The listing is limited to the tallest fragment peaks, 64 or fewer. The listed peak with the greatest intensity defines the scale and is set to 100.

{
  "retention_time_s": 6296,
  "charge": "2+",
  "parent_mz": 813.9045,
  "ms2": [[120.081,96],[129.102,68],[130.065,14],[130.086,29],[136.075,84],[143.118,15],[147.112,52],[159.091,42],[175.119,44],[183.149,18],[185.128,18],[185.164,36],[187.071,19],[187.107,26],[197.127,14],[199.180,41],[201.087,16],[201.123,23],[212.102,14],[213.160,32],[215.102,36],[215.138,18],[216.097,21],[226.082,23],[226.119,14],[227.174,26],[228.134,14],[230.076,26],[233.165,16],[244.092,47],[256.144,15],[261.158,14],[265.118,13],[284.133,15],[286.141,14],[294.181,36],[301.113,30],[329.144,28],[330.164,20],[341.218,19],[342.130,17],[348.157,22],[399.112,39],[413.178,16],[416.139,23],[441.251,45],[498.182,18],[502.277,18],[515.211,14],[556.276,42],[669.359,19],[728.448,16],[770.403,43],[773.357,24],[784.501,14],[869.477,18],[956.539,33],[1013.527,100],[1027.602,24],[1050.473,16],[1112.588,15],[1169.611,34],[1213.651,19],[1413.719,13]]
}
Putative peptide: VDNEGVGSVTLDFFK
ID confidence: 99%
Molecular formula: C73H111N17O25
Monoisotopic mass: 1625.7937 Da
Precursor error: +0.5 ppm
Share of listed intensity explained: 45%
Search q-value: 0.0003
Observed mass: 1625.794 Da
Order not shown by the fragments: V1-D2, G7-S8
Interpreted peaks:
  147.112 y1
  294.181 y2
  441.251 y3
  556.276 y4
  669.359 y5
  770.403 y6
  869.477 y7
  1013.527 y9
  1112.588 y10
  1169.611 y11
  215.102 b2
  329.144 b3
  515.211 b5
  129.102 y1-18
  130.086 y1-17
  498.182 b5-17
  187.107 a2
  286.141 int EGV
  301.113 int NEG
  330.164 int TLD
  416.139 int DNEG
  120.081 Imm-F

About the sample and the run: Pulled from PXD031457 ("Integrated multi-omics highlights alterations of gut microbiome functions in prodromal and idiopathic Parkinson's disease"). Multi-omics study (metagenomics, metatranscriptomics, metabolomics and metaproteomics) of fecal microbiomes from people with Parkinson's disease, people with idiopathic REM sleep behaviour disorder (a prodrome of Parkinson's disease) and healthy controls. These runs are label-free metaproteomics of stool samples, aimed at functional differences of the gut microbiome between the groups. Experimental condition: organism: human gut metagenome; material: feces. Proteins were cut into peptides with trypsin. The instrument was Q Exactive HF.